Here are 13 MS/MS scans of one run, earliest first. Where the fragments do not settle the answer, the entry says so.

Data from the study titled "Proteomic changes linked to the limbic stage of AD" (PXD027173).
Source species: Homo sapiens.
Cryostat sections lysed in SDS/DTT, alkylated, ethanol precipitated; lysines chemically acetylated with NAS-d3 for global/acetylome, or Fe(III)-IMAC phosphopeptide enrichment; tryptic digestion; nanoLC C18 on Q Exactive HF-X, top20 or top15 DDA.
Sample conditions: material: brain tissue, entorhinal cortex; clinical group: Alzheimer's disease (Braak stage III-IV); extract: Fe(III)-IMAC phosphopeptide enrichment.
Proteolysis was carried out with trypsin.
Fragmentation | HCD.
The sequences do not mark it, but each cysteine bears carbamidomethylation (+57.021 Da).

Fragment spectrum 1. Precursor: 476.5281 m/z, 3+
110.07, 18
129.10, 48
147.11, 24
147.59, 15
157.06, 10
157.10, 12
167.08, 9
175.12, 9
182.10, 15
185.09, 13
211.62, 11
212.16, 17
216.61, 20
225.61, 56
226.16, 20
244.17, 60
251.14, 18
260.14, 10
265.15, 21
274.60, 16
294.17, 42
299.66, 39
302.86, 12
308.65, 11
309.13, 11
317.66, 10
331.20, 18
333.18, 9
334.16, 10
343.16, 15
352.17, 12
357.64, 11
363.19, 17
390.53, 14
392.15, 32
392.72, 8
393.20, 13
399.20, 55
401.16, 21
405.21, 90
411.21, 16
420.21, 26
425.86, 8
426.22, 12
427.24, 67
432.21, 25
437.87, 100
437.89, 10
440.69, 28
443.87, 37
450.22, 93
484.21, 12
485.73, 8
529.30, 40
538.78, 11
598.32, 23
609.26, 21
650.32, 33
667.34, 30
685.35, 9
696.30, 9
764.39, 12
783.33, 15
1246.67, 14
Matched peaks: {"imm H": 110.07, "y1-18": 129.10, "y1": 147.11, "b2^2": 147.59, "y3-18^2": 157.10, "int SP-18": 167.08, "b3-98^2": 182.10, "int SP": 185.09, "b4-98^2": 225.61, "y2-18": 226.16, "y2": 244.17, "y5^2": 265.15, "b4^2": 274.60, "b2": 294.17, "y6-98^2": 299.66, "b6-98^2": 317.66, "y3": 331.20, "b6-18^2": 357.64, "b3-98": 363.19, "b7-98^2": 401.16, "y8^2": 440.69, "p-98^3": 443.87, "b4-98": 450.22, "y9^2": 484.21, "y5": 529.30, "y6-98": 598.32, "y7-98": 685.35, "y6": 696.30, "y7": 783.33}
Suggested sequence: RHS(ph)SPSS(ph)PTSPK
ID confidence: probable
Other contenders: RHSS(ph)PSS(ph)PTSPK, outside chance
Calculated mass: 1426.5643 Da; Species: Homo sapiens; Neutral mass: 1426.562 Da

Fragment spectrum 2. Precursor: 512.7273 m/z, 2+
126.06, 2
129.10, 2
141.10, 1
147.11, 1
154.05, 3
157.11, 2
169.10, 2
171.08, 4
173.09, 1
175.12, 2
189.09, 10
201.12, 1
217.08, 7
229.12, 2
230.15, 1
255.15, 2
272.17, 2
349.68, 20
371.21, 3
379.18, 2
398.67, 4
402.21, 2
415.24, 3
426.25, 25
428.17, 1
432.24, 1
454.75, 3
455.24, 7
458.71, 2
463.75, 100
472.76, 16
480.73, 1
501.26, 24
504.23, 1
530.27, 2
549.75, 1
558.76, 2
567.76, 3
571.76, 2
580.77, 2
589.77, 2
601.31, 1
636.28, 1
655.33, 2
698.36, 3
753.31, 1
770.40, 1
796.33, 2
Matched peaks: {"y1-18": 157.11, "y1": 175.12, "a2": 201.12, "b2": 229.12, "y7-98^2": 349.68, "y7^2": 398.67, "y4-98": 402.21, "y5-98": 530.27, "y6-98": 601.31, "y7-98": 698.36, "y7": 796.33}
Suggested sequence: LDPAQS(ph)ASR
ID confidence: uncertain
Other contenders: LDPAQSAS(ph)R, outside chance
Species: Homo sapiens; Neutral mass: 1023.440 Da

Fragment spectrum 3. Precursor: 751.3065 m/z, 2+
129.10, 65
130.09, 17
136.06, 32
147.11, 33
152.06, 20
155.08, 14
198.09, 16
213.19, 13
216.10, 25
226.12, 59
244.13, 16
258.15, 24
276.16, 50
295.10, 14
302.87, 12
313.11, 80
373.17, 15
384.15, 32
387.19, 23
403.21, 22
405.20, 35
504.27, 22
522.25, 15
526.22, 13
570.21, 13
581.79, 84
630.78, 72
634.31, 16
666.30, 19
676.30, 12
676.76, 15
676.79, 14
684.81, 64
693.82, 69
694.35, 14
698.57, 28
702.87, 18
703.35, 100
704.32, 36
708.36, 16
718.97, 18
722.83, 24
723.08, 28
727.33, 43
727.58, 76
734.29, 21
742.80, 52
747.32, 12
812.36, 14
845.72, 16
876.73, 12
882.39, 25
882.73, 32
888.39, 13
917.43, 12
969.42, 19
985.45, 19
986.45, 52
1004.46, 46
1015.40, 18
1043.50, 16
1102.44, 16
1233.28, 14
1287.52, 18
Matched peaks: {"y1-18": 129.10, "y1-17": 130.09, "y1": 147.11, "b2-18": 198.09, "b2": 216.10, "y2-18": 258.15, "y2": 276.16, "b3-17": 313.11, "b4-17": 384.15, "y3-18": 387.19, "y3": 405.20, "y4": 504.27}
Suggested sequence: QSNAS(ph)SDVEVEEK
ID confidence: favoured
Other contenders: QSNASS(ph)DVEVEEK, outside chance
Species: Homo sapiens; Neutral mass: 1500.598 Da

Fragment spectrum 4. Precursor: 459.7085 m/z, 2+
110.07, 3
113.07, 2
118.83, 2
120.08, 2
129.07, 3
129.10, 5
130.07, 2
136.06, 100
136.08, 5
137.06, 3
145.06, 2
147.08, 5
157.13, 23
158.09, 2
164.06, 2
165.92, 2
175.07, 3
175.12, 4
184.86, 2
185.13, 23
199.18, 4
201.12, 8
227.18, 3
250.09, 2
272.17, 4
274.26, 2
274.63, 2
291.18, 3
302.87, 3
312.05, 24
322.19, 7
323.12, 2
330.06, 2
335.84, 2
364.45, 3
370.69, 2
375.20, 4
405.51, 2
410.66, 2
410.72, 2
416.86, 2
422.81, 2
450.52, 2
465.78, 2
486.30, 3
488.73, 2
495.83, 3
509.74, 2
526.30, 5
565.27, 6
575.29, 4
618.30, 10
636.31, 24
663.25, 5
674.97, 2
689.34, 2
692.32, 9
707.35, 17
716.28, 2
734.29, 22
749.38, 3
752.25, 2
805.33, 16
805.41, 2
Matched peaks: {"imm F": 120.08, "a2": 157.13, "y1-17": 158.09, "y1": 175.12, "b2": 185.13, "y2": 322.19, "y5-18^2": 323.12, "p-98^2": 410.72, "y5-98": 565.27, "y6-98": 636.31, "y5": 663.25, "y7-98": 707.35, "y6-18": 716.28, "y6": 734.29, "y7": 805.33}
Suggested sequence: IAAS(ph)SSFR
ID confidence: outside chance
Other contenders: IAASS(ph)SFR, outside chance; IAASSS(ph)FR, outside chance
Species: Homo sapiens; Neutral mass: 917.402 Da

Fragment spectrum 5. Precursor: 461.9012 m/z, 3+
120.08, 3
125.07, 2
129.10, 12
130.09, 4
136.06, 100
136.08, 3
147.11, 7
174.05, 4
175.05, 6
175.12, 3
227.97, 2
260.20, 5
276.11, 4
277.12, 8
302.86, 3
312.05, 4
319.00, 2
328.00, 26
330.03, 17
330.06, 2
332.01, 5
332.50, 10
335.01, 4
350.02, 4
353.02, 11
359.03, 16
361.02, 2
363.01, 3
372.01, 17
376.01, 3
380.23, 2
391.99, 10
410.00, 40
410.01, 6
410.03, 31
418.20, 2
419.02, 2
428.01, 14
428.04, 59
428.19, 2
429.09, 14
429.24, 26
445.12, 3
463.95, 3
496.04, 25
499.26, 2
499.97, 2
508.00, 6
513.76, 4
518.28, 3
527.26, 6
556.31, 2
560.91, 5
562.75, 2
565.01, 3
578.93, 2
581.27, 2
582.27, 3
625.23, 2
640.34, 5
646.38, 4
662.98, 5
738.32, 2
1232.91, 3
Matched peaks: {"y1-18": 129.10, "y1-17": 130.09, "y1": 147.11, "y2": 260.20, "y6^2": 380.23, "b4-98": 428.19, "p-98^3": 429.24, "b9-98^2": 513.76, "y4": 518.28, "b5-98": 527.26, "b9^2": 562.75, "b5": 625.23, "b6-98": 640.34, "y5": 646.38, "b6": 738.32}
Suggested sequence: RDS(ph)SVIKEEIK
ID confidence: uncertain
Other contenders: RDSS(ph)VIKEEIK, uncertain
Species: Homo sapiens; Neutral mass: 1382.682 Da

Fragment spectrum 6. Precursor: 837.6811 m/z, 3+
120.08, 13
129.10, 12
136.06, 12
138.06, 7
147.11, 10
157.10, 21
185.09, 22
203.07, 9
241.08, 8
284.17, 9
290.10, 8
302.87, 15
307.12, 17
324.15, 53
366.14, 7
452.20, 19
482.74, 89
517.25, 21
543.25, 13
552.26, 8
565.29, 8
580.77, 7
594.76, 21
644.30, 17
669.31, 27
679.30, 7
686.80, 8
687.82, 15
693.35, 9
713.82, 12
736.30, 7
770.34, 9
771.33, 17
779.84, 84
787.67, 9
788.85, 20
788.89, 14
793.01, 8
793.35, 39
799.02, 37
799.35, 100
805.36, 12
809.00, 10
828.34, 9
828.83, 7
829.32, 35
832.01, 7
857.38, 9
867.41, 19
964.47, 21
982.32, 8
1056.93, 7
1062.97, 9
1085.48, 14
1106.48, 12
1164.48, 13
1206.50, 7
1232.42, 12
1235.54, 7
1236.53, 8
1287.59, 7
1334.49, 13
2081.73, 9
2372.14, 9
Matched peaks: {"imm F": 120.08, "y1-18": 129.10, "y1": 147.11, "a2": 157.10, "b2": 185.09, "y2": 284.17, "int DSS": 290.10, "y8^2": 482.74, "y9-98^2": 517.25, "y5": 669.31, "p-17^3": 832.01, "b8": 857.38, "y7": 867.41, "y8": 964.47, "b11": 1206.50}
Suggested sequence: SPSQNSQQSFDSSS(ph)PPTPQCHK
ID confidence: probable
Calculated mass: 2510.0169 Da; Species: Homo sapiens; Neutral mass: 2510.021 Da

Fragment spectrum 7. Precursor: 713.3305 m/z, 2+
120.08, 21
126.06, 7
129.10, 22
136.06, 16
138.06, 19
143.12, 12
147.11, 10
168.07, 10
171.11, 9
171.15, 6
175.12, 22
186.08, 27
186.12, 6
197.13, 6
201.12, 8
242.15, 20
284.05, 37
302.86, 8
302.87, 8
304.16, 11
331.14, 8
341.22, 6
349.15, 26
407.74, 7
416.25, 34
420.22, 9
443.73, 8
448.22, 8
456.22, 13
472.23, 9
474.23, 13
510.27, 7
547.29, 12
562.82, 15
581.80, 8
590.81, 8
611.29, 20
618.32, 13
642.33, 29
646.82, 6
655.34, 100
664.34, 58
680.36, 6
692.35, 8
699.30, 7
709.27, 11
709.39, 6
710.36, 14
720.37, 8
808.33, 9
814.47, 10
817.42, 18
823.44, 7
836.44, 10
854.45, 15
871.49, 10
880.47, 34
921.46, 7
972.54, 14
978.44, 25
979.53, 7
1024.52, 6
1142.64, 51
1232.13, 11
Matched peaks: {"imm F": 120.08, "y1": 175.12, "y2": 304.16, "b3-18": 331.14, "b3": 349.15, "a4": 420.22, "b4": 448.22, "y4-98": 474.23, "y10-98^2": 547.29, "y11-98^2": 590.81, "y5-98": 611.29, "b6": 618.32, "p-98^2": 664.34, "y5": 709.27, "y6-98": 710.36, "y6": 808.33, "y7-98": 823.44, "b8-18": 836.44, "b8": 854.45, "y8-98": 880.47, "y8": 978.44, "y9-98": 979.53, "b10-98": 1024.52}
Suggested sequence: FSNVGLVHTS(ph)ER
ID confidence: favoured
Other contenders: FSNVGLVHT(ph)SER, outside chance
Species: Homo sapiens; Neutral mass: 1424.646 Da

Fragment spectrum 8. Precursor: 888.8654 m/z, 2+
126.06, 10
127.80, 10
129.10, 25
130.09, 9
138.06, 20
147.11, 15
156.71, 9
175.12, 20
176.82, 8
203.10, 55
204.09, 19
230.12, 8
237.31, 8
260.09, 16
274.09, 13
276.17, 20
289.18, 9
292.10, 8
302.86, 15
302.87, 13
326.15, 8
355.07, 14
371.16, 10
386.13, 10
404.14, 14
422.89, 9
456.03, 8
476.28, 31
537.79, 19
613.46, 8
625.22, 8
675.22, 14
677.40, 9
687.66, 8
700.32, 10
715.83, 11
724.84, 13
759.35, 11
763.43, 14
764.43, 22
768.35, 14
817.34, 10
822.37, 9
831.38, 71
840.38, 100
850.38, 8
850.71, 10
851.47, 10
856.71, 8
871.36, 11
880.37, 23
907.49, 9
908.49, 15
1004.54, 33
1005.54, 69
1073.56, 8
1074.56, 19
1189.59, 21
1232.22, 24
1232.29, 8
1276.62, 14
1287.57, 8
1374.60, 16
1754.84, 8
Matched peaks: {"y1": 175.12, "y2": 276.17, "b5-18": 386.13, "b5": 404.14, "y4": 476.28, "b8-98": 675.22, "y7": 763.43, "y9": 907.49, "y10": 1004.54, "y11-98": 1073.56}
Suggested sequence: GSSGDSDS(ph)PGSSSLSLTR
ID confidence: probable
Calculated mass: 1775.7211 Da; Species: Homo sapiens; Neutral mass: 1775.716 Da

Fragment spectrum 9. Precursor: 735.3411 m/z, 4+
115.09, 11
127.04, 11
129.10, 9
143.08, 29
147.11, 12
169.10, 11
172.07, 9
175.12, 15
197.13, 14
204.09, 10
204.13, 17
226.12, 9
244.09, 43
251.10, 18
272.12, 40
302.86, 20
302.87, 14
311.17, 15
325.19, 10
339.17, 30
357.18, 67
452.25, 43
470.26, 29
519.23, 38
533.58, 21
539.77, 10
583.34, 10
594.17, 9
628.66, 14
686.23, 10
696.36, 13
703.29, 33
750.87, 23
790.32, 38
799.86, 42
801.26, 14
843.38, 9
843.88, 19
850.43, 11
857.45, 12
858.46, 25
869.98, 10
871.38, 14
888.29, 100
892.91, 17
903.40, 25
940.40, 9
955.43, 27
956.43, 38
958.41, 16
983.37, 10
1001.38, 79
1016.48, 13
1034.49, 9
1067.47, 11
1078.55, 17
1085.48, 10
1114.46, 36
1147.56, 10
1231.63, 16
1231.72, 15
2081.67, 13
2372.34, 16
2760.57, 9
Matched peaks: {"y1": 175.12, "y13^3": 533.58, "y9^2": 539.77, "y5": 696.36, "b7": 703.29, "y13-98^2": 750.87, "y13^2": 799.86, "y14^2": 843.38, "b9": 871.38, "y15^2": 892.91, "b10-18": 940.40, "b10": 958.41, "y18^2": 1034.49, "y9": 1078.55, "y10-98": 1147.56}
Suggested sequence: TSADAQEPASPVVSPQQS(ph)PPTSPHTWR
ID confidence: probable
Calculated mass: 2937.3294 Da; Species: Homo sapiens; Neutral mass: 2937.335 Da

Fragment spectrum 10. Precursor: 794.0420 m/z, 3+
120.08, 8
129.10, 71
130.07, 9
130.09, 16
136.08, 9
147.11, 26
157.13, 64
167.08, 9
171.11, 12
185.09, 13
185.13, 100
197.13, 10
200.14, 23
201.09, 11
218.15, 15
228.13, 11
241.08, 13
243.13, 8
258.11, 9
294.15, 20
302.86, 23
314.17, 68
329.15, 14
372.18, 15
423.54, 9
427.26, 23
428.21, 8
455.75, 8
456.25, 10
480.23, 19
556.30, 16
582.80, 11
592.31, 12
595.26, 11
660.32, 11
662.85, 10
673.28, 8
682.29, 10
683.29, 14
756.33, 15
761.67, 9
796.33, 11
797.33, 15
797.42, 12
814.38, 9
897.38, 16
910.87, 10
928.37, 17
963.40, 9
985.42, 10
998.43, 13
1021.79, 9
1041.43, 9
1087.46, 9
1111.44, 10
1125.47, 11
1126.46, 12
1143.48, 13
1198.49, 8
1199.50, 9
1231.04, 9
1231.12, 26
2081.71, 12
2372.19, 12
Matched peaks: {"y1-18": 129.10, "y1-17": 130.09, "y1": 147.11, "a2": 200.14, "y2": 218.15, "b2": 228.13, "y6": 660.32, "y13-18^2": 683.29, "b8": 797.42, "y8": 928.37, "y11": 1198.49, "y11 isotope": 1199.50}
Suggested sequence: QVQEAIAGISNAAQATS(ph)PTDEAK
ID confidence: uncertain
Other contenders: QVQEAIAGISNAAQAT(ph)SPTDEAK, outside chance
Species: Homo sapiens; Neutral mass: 2379.104 Da

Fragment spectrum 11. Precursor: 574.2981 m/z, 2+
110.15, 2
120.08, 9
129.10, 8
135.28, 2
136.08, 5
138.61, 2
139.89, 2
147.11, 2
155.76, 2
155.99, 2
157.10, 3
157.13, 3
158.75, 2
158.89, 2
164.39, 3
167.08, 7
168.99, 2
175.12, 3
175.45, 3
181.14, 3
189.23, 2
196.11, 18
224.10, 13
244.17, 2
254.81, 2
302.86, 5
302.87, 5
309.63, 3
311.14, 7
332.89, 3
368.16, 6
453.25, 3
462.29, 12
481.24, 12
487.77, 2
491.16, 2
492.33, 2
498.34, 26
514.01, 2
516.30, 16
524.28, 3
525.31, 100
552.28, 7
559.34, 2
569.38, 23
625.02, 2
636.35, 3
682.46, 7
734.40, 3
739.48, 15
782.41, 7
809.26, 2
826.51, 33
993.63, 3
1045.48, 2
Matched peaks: {"y1": 175.12, "b3-98": 224.10, "b4-98": 311.14, "b5-98": 368.16, "y9^2": 462.29, "b6-98": 481.24, "y4": 498.34, "p-98^2": 525.31, "b7-98": 552.28, "y5": 569.38, "y6": 682.46, "y7": 739.48, "y8": 826.51}
Suggested sequence: GS(ph)PSGLAPILR
ID confidence: secure
Calculated mass: 1146.5798 Da; Species: Homo sapiens; Neutral mass: 1146.582 Da

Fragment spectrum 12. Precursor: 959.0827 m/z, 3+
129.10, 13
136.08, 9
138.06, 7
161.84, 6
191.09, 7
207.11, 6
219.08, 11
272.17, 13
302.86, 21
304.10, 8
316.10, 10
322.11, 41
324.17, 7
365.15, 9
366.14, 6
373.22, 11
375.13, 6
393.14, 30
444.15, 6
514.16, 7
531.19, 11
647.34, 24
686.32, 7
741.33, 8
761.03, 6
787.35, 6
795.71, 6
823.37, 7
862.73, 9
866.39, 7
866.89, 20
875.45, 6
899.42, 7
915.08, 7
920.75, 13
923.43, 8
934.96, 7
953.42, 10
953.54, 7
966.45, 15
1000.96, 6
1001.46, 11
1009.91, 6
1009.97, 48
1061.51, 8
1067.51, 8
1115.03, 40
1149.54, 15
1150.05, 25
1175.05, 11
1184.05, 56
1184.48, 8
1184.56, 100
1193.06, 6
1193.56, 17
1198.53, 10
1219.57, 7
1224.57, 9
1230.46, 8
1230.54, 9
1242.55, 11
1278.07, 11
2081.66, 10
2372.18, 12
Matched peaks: {"imm Y": 136.08, "int M(ox)A-28": 191.09, "int M(ox)A": 219.08, "y2": 272.17, "b3-18": 304.10, "b3": 322.11, "y5^2": 324.17, "a4": 365.15, "y3": 373.22, "b4-18": 375.13, "b4": 393.14, "y5": 647.34, "y11^2": 686.32, "y13^2": 787.35, "y15^2": 866.39, "y7": 875.45, "y17^2": 966.45, "y18-18^2": 1000.96, "y18-18^2 isotope": 1001.46, "y18^2": 1009.97, "y9": 1061.51, "y20^2": 1115.03, "y21-98^2": 1149.54, "y21-98^2 isotope": 1150.05, "y22-98^2": 1193.06, "y22-98^2 isotope": 1193.56, "y21^2": 1198.53, "y10": 1224.57}
Suggested sequence: SSM(ox)ASS(ph)PISSISADSFYADIDHHTPR
ID confidence: secure
Calculated mass: 2874.2168 Da; Species: Homo sapiens; Neutral mass: 2874.226 Da

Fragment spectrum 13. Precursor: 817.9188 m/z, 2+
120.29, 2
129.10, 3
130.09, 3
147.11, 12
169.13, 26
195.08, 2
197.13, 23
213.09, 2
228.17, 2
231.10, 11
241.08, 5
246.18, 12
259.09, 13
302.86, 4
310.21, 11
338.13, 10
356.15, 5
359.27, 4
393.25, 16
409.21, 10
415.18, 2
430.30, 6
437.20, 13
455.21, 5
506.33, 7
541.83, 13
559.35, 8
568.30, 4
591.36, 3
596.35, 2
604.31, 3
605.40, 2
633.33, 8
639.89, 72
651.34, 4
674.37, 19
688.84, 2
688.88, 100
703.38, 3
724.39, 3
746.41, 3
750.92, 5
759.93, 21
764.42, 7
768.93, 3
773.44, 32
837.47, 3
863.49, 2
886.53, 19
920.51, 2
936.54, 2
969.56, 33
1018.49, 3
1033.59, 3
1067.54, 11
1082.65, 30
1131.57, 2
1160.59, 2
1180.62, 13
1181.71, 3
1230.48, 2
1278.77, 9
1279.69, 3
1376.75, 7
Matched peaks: {"y1-18": 129.10, "y1-17": 130.09, "y1": 147.11, "int PV-28": 169.13, "int PV": 197.13, "y2-18": 228.17, "a2": 231.10, "b2-18": 241.08, "y2": 246.18, "b2": 259.09, "int PVL": 310.21, "b3-18": 338.13, "b3": 356.15, "y3": 359.27, "int VDEA": 415.18, "y4": 430.30, "b4-18": 437.20, "b4": 455.21, "y10-98^2": 541.83, "y5": 559.35, "b5": 568.30, "y11-98^2": 591.36, "int PVLT(ph)L": 604.31, "y12-98^2": 639.89, "b6-98": 651.34, "y6": 674.37, "y12^2": 688.88, "int PVLT(ph)LV": 703.38, "b7-98": 764.42, "p-98^2": 768.93, "y7": 773.44, "b8-98": 863.49, "y8": 886.53, "y9-98": 969.56, "y9": 1067.54, "y10-98": 1082.65, "y10": 1180.62, "y11-98": 1181.71, "y12-98": 1278.77, "y11": 1279.69, "y12": 1376.75}
Suggested sequence: EEPVLT(ph)LVDEAIVK
ID confidence: secure
Calculated mass: 1633.8216 Da; Species: Homo sapiens; Neutral mass: 1633.823 Da